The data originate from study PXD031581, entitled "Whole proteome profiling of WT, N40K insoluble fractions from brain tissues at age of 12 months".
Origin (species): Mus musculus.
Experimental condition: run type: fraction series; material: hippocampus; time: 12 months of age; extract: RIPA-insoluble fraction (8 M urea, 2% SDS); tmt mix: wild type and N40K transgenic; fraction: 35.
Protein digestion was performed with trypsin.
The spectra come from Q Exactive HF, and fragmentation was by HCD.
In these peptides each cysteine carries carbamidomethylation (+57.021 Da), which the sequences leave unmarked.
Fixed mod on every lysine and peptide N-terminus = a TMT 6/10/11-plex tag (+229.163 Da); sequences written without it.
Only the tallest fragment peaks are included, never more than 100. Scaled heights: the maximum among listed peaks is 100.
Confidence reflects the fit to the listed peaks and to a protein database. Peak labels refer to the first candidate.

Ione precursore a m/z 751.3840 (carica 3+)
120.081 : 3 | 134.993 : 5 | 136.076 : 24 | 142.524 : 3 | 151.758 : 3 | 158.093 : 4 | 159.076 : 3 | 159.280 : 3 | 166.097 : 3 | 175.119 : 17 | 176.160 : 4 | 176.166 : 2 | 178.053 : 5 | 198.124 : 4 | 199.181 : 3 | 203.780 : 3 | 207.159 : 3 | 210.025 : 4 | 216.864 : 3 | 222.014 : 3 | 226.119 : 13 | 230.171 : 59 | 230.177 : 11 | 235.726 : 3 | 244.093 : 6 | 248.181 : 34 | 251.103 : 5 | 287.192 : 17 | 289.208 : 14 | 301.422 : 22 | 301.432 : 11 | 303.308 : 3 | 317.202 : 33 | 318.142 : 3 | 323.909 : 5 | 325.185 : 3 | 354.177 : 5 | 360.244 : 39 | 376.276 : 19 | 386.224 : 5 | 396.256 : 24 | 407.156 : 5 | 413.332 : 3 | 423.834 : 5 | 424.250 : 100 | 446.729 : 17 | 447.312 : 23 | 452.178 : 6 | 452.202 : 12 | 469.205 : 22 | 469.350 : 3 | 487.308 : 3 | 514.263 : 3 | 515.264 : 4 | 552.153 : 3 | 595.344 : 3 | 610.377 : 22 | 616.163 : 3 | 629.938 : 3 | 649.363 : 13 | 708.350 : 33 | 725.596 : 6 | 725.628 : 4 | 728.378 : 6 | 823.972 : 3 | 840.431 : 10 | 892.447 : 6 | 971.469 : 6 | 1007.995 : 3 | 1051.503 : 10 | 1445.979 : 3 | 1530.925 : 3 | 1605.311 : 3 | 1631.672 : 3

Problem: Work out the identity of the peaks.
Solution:
mz,ion
376.276,y1 +K
447.312,y2 +A
610.377,y3 +Y
840.431,y5 +DD
971.469,y6 +M
287.192,b1 +G
424.250,b2 +H
649.363,b4 +PQ
325.185,b4++
892.447,b6 +QD
446.729,b6++
396.256,a2
354.177,internal PQQ
407.156,internal QDY
469.205,internal PQQD
136.076,immonium Y
230.171,whole tag

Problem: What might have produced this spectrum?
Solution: GHPQQDYLIMDDYAK - 99%

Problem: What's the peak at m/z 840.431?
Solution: Ion y5 is the peak at m/z 840.431: the last 5 residues (DDYAK), charge 1+.

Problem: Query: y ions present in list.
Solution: y1, y2, y3, y5 and y6.

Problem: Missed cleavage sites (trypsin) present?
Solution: Count: 0.